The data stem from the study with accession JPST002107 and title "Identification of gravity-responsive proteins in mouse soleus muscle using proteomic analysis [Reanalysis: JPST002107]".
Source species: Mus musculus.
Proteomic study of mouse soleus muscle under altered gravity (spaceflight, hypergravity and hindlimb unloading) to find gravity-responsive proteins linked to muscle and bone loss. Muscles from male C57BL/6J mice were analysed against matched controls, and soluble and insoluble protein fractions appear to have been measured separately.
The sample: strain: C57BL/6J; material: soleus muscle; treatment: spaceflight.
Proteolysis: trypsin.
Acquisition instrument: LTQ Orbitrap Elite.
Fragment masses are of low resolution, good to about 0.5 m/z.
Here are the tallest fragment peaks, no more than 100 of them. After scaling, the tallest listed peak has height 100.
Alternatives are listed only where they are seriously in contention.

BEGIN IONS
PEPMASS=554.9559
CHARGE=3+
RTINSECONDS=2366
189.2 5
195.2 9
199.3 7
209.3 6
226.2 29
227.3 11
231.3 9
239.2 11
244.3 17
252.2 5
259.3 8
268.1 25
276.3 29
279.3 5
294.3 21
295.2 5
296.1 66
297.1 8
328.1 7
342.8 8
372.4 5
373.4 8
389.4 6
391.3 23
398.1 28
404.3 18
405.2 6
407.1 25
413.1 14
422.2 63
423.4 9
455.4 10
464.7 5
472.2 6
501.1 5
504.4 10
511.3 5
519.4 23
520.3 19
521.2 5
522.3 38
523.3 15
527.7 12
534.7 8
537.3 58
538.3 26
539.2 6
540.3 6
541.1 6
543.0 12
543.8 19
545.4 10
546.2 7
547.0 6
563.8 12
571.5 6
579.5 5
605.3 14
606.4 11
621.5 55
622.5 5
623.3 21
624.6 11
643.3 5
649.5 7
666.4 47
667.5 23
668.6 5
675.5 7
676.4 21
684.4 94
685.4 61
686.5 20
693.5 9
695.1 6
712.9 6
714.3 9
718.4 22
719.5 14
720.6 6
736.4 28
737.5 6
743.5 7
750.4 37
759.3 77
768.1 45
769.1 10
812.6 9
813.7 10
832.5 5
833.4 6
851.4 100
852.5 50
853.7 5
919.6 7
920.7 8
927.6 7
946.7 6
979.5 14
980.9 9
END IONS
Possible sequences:
1) [Carbamidomethyl]-THPETLDKFDKFK (45%)
2) TH[Carbamidomethyl]PETLDKFDKFK (20%)
3) THPE[Carbamidomethyl]TLDKFDKFK (10%)
Explained peaks under the best match: 294.3 -> y2 | 422.2 -> y3 | 537.3 -> y4 | 684.4 -> y5 | 812.6 -> y6 | 927.6 -> y7 | 571.5 -> y9 2+ | 296.1 -> b2 | 522.3 -> b4 | 623.3 -> b5 | 736.4 -> b6 | 851.4 -> b7 | 979.5 -> b8 | 563.8 -> b9 2+ | 621.5 -> b10 2+ | 759.3 -> b12 2+ | 404.3 -> y3-H2O | 666.4 -> y5-H2O | 718.4 -> b6-H2O | 833.4 -> b7-H2O | 268.1 -> a2 | 523.3 -> b4 isotope | 538.3 -> y4 isotope | 667.5 -> y5-H2O isotope | 737.5 -> b6 isotope | 852.5 -> b7 isotope